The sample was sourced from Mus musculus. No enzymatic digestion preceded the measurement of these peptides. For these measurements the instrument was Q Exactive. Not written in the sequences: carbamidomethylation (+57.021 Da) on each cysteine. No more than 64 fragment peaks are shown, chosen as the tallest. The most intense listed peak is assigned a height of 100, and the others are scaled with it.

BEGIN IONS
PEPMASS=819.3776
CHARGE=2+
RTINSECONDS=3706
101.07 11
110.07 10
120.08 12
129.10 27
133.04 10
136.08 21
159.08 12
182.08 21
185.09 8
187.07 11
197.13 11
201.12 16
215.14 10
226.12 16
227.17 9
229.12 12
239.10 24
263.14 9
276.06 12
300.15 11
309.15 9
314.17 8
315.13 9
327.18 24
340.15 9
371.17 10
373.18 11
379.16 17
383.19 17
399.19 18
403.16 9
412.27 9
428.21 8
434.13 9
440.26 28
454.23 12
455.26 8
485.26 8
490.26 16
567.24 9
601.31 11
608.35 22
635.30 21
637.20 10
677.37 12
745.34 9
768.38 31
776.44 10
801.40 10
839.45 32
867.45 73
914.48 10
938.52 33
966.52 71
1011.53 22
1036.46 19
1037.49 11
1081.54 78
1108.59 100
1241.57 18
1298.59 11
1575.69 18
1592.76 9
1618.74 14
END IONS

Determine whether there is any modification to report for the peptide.
Yes, specifically acetylation on the N-terminus.

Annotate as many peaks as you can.
182.08 -> y1 +Y, 239.10 -> y2 +G, 340.15 -> y3 +T, 327.18 -> b3 +[Acetyl]-AGR, 440.26 -> b4 +L, 608.35 -> b6 +PA, 768.38 -> b7 +C, 867.45 -> b8 +V, 966.52 -> b9 +V, 1081.54 -> b10 +D, 1241.57 -> b11 +C, 1298.59 -> b12 +G, 379.16 -> y4-H2O, 412.27 -> a4, 839.45 -> a8, 938.52 -> a9, 314.17 -> int VVD, 434.13 -> int DCGT, 133.04 -> imm. C(cam), 136.08 -> imm. Y

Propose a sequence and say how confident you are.
[Acetyl]-AGRLPACVVDCGTGY
Estimated probability: 0.99